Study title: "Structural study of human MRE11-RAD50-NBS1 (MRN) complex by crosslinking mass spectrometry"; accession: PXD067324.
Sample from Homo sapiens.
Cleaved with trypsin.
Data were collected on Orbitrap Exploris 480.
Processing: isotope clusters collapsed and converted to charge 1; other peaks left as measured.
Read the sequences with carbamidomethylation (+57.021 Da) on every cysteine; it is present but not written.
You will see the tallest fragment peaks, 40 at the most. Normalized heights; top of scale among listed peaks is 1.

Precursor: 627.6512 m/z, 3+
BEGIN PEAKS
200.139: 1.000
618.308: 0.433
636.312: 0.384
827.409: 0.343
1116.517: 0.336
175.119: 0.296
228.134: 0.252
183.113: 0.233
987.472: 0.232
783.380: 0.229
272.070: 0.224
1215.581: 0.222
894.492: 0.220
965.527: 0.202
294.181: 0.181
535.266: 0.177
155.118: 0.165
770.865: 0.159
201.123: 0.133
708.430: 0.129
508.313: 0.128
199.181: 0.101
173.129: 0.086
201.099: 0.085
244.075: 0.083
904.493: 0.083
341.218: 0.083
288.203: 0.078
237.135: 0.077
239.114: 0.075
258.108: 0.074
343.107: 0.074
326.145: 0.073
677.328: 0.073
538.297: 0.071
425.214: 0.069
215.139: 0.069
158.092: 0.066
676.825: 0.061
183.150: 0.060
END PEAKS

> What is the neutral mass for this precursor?
Mass (neutral) 1879.932 Da, computed as (m/z − 1.00728) × 3.

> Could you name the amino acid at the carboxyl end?
R = arginine.

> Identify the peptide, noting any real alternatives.
NLLSTHVQ[+0.9840]GFFTSCLR (very high)

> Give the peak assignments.
y1-NH3 158.092
internal-LS-CO 173.129
y1 175.119
internal-LS-H2O 183.113
a2 200.139
internal-LS 201.123
b2 228.134
internal-HV 237.135
internal-TH 239.114
y2 288.203
internal-STH 326.145
b3 341.218
internal-STHV 425.214
y4 535.266
y5-H2O 618.308
y5 636.312
y11²⁺ 676.825
y11²⁺+i 677.328
y13²⁺ 770.865
y6 783.380
y14²⁺ 827.409
y8 987.472
y9 1116.517
y10 1215.581

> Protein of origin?
Serine-protein kinase ATM (ATM, Q13315), residues 1860 to 1875.

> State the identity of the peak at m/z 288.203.
The ion observed at m/z 288.203 is y2. It represents the last 2 residues (LR), charge 1+.

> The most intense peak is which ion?
For m/z 200.139, the assignment is a2: the first 2 residues (NL), charge 1+, minus CO.